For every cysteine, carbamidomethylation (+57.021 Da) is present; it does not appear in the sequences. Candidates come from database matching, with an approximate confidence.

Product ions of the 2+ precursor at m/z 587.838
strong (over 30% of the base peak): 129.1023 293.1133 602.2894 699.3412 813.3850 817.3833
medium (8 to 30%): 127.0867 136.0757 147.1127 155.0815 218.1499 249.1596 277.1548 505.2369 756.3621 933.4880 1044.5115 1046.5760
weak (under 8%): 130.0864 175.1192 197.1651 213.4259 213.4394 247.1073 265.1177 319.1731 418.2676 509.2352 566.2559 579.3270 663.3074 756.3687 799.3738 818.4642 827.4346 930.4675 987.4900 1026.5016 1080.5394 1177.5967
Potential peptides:
* KLDGTLESLAK [90%]
PTMs: none
Calculated mass: 1173.6605 Da
Explained intensity: 17%
Cleavages seen: 6 of 10
Observed mass: 1173.661 Da
Residues the ladder does not order: G4-E7, S8-L9
Annotation: 129.1023 (y(1)-H2O), 130.0864 (y(1)-NH3), 147.1127 (y(1)), 218.1499 (y(2)), 418.2676 (y(4)), 579.3270 (parent-NH3(2+)), 818.4642 (y(8)), 933.4880 (y(9)), 1046.5760 (y(10))

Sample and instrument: Proteins were subjected to digestion with trypsin. Instrument for these spectra: Q Exactive HF-X. Where isotope peaks gave a fragment's charge, it was converted to its singly charged m/z.